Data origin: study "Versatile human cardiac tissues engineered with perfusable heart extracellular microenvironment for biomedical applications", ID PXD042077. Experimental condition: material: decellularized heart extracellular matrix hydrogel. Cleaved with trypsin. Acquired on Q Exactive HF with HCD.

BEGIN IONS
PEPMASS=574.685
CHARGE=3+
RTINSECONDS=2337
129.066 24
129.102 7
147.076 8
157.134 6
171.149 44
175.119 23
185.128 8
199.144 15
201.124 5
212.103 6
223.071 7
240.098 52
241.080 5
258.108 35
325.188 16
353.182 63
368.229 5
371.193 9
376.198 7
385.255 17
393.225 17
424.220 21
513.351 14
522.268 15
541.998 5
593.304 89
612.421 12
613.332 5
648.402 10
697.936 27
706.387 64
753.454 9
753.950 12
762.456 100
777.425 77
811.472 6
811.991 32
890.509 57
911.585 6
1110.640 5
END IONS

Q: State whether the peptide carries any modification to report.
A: Negative.

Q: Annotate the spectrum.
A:
762.46: y12++
171.15: a2+
811.99: y13++
697.94: y11++
175.12: y1+
385.26: y3+
199.14: b2+
513.35: y4+
612.42: y5+
753.95: y12-NH3++
648.40: y10++
753.45: y12-H2O++
811.47: b7+
911.59: y7+
368.23: y3-NH3+
1110.64: b9+

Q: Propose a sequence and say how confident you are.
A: VVEVIRDWLVKPIR (99%)

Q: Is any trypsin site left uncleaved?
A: 1: after R6.

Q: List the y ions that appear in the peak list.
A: y1, y3, y4, y5, y7, y10, y11, y12 and y13.